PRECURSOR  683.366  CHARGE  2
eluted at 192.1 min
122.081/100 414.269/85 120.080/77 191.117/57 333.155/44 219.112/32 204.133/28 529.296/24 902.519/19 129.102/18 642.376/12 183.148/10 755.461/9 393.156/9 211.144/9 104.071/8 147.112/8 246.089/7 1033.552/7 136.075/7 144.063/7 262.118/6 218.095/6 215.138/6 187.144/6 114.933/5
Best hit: AFNMFILDPIGK (confident, 99%)
Mods: none; Intensity explained: 76%; Measured neutral mass: 1364.717 Da
Peak labels:
| m/z | ion |
|---|---|
| 120.080 | imm(F) |
| 129.102 | y1-H2O |
| 147.112 | y1 |
| 183.148 | PI-CO internal |
| 191.117 | a2 |
| 204.133 | y2 |
| 211.144 | PI internal |
| 218.095 | NM-CO internal |
| 219.112 | b2 |
| 246.089 | NM internal |
| 262.118 | FN internal |
| 333.155 | b3 |
| 393.156 | FNM internal |
| 414.269 | y4 |
| 529.296 | y5 |
| 642.376 | y6 |
| 755.461 | y7 |
| 902.519 | y8 |

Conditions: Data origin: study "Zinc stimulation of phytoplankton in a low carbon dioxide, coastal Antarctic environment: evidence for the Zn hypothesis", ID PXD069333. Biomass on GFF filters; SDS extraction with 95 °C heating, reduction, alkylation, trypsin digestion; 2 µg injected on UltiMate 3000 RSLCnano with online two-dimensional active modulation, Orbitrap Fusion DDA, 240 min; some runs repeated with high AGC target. The sample: organism: marine phytoplankton community (marine metagenome); material: seawater particulate biomass on GFF filter; setting: coastal Antarctic surface ocean, shipboard incubation; treatment: iron + zinc. Protease used: trypsin. MS/MS acquired on Orbitrap Fusion.